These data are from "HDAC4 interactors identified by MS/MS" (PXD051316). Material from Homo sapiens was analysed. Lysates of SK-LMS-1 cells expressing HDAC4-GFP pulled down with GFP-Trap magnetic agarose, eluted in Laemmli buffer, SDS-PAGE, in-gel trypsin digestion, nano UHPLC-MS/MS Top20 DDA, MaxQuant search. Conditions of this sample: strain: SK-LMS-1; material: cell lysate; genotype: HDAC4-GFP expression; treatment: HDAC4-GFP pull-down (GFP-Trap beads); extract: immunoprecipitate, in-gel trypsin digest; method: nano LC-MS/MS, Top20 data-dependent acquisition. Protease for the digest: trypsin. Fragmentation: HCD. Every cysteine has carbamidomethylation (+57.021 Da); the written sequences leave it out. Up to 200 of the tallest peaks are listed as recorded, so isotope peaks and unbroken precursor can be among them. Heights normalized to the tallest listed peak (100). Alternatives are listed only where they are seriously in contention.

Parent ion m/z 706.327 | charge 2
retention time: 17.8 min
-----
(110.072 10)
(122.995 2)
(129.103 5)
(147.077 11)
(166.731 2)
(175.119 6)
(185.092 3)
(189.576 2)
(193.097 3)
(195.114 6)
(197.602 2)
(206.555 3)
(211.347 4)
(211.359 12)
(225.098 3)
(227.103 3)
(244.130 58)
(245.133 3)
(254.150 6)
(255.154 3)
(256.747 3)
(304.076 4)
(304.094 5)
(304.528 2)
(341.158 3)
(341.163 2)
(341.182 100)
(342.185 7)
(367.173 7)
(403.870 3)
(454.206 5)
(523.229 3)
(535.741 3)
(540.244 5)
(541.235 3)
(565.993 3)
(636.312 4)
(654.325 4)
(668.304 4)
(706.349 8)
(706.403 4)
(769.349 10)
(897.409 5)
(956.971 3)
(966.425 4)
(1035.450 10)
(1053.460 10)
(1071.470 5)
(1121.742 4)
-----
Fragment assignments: 147.077 (y1), 244.130 (y2), 341.182 (y3), 367.173 (b3), 454.206 (b4), 541.235 (b5), 654.325 (b6), 769.349 (b7), 897.409 (b8), 1071.470 (b10), 227.103 (y2-NH3), 523.229 (b5-H2O), 636.312 (b6-H2O), 966.425 (b9-H2O), 1053.460 (b10-H2O), 185.092 (SP internal), 195.114 (PP internal), 225.098 (HS internal), 110.072 (Imm-H), 245.133 (y2 isotope), 342.185 (y3 isotope)
Proposed sequence: TQHSSLDQSSPPQ (99%)
PTMs: none; Formula: C57H90N18O24; Backbone bonds with an ion: 9 of 12; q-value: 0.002; Taxon: Homo sapiens; Neutral mass: 1410.639 Da; Order taken from the database: T1-H3